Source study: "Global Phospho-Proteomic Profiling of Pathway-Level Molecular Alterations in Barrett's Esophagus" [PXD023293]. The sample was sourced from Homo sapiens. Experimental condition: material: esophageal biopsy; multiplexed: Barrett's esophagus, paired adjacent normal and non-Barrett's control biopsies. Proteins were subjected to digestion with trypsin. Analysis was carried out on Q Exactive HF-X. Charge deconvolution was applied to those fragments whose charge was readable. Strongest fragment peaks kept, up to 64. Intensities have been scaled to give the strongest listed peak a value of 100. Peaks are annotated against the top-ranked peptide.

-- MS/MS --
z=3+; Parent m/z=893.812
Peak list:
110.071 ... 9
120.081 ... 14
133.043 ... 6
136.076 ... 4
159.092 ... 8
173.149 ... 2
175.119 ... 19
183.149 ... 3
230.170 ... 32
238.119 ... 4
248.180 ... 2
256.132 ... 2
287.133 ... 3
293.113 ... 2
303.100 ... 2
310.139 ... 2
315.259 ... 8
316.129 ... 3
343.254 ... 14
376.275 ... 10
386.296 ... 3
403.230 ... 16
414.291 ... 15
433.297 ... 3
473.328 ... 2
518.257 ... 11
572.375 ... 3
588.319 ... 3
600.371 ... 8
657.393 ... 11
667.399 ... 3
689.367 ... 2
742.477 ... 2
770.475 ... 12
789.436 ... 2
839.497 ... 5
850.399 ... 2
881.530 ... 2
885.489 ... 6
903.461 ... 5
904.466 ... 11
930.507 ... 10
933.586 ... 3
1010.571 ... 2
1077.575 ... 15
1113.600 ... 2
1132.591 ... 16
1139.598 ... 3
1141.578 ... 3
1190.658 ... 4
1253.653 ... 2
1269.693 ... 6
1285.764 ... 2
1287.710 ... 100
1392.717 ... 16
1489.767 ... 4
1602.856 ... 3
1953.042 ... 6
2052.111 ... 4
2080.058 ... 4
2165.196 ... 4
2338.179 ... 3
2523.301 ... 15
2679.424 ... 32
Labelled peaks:
- 120.081: Imm-F
- 133.043: Imm-C(cam)
- 159.092: Imm-W
- 175.119: y1
- 230.170: cleaved tag
- 287.133: y2-NH3
- 315.259: a1
- 343.254: b1
- 386.296: a2
- 403.230: y3
- 414.291: b2
- 518.257: y4
- 572.375: a3
- 588.319: int K[TMT6plex]DD
- 600.371: b3
- 657.393: b4
- 742.477: a5
- 770.475: b5
- 885.489: int PISK[TMT6plex]DD
- 930.507: b6
- 1077.575: b7
- 1190.658: b8
- 1269.693: y9-H2O
- 1287.710: y9
- 1392.717: b10
- 1489.767: b11
- 1602.856: b12
- 2080.058: y16
- 2679.424: prec
Match: [TMT6plex]-LAWGLC[Carbamidomethyl]FLSDPISK[TMT6plex]DDVER
Est. probability: 99%
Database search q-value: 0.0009
Source protein: TraB domain-containing protein (TRABD, Q9H4I3)
Residues: 212-230
Organism: Homo sapiens
Observed mass: 2678.414 Da
Residues the ladder does not order: S9-D10, S13-D15, V17-E18